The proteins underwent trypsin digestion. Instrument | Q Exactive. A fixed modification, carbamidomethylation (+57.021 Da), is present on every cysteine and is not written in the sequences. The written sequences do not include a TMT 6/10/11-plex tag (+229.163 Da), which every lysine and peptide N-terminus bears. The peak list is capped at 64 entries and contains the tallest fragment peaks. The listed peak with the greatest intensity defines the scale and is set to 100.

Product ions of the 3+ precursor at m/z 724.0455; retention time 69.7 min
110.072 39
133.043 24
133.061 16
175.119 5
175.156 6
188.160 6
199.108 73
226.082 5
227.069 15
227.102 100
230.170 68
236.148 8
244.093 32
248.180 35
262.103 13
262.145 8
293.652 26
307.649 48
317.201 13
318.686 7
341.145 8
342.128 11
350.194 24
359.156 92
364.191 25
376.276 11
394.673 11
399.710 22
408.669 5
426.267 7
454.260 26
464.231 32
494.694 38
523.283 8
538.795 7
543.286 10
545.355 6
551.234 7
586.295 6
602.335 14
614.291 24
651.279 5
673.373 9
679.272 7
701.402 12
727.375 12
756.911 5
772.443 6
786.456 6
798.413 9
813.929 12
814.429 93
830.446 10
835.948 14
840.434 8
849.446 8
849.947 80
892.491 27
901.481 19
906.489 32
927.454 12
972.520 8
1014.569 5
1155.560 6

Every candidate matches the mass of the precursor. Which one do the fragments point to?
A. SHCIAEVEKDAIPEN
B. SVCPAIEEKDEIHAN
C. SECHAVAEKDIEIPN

A

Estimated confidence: 99%
Assigned peaks: imm(H) 110.072, imm(C(cam)) 133.043, y1 133.061, internal-PE-CO 199.108, internal-PE 227.102, intact tag 230.170, y2-H2O 244.093, y2 262.103, b3²⁺ 307.649, b1 317.201, y3-H2O 341.145, y3-NH3 342.128, y3 359.156, b4²⁺ 364.191, b5²⁺ 399.710, a2 426.267, b2 454.260, b6²⁺ 464.231, a3 586.295, internal-EKD 602.335, b3 614.291, internal-EKDA 673.373, internal-VEKD 701.402, b4 727.375, b9²⁺ 756.911, b5 798.413, b10²⁺ 814.429, b11²⁺ 849.947, b12²⁺ 906.489, b6 927.454, b8 1155.560